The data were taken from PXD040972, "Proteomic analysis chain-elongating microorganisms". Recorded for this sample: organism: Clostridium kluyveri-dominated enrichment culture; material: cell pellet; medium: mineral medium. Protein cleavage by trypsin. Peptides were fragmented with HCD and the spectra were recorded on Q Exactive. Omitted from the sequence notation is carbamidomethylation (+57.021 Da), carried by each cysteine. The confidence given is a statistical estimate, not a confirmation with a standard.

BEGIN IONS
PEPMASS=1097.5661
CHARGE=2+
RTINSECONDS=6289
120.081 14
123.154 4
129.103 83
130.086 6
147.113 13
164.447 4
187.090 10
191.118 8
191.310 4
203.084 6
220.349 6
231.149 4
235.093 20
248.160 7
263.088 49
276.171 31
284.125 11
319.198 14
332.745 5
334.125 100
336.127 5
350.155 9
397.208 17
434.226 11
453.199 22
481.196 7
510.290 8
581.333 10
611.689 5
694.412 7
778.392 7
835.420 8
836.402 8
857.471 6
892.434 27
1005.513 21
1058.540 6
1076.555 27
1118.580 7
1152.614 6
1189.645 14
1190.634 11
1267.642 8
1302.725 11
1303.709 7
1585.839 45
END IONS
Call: MMAFKPDALIALGGGSSIDATK (near certain, 99%)
Modifications: none
Formula: C96H160N24O30S2
Calculated monoisotopic mass: 2193.1174 Da
Bond coverage: 15 of 21
Order taken from the database: P6-A8, G15-I18
Fragment matches:
* 120.08 = imm(F)
* 129.10 = y1-18
* 130.09 = y1-17
* 147.11 = y1
* 203.08 = internal MA
* 235.09 = a2
* 248.16 = y2
* 263.09 = b2
* 276.17 = internal FK
* 284.13 = internal PDA
* 319.20 = y3
* 334.13 = b3
* 350.16 = internal MAF
* 397.21 = internal PDAL
* 434.23 = y4
* 453.20 = a4
* 481.20 = b4
* 510.29 = internal PDALI
* 778.39 = y8
* 835.42 = y9
* 857.47 = y18^2+
* 892.43 = y10
* 1005.51 = y11
* 1058.54 = y12-18
* 1076.56 = y12
* 1118.58 = b10
* 1189.65 = y13
* 1302.73 = y14
* 1585.84 = y17